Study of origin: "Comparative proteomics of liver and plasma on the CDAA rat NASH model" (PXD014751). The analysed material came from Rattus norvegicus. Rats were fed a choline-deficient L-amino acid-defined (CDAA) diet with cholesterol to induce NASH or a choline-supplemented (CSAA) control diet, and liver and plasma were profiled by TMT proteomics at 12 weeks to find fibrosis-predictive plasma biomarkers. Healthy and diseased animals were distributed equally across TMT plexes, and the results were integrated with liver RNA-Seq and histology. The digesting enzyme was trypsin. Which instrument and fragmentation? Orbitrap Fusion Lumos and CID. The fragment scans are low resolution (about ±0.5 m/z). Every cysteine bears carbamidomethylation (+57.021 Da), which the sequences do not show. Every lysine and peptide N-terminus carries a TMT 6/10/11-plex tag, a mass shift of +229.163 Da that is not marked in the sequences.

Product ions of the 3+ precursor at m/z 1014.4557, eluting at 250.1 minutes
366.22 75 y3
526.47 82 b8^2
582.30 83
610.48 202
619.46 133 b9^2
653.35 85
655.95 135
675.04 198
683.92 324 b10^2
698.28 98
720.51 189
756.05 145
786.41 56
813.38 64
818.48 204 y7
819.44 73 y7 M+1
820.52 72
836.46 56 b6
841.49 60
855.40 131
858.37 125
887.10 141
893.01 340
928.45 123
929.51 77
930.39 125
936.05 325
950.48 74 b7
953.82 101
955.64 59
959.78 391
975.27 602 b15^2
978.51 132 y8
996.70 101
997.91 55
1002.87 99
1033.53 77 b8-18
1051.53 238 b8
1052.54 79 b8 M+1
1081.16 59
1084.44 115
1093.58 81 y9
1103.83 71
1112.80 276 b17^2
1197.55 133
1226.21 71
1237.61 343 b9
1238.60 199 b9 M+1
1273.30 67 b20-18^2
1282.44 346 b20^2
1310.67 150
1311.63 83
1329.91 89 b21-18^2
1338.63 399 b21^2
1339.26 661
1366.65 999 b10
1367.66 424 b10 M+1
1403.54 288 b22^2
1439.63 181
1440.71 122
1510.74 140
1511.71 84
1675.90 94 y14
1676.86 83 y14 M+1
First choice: GFTDADNTWEPEENLDCPELIEAF - 0.90
Modifications: only the fixed ones
Elemental formula: C131[13C]4H194N29[15N]O48S
Theoretical neutral mass: 3040.3487 Da
Precursor mass error: -1.1 ppm
Bond coverage: 11 of 23
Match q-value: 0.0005
Residues the ladder does not order: G1-D6, P11-L15, P18-L20, A23-F24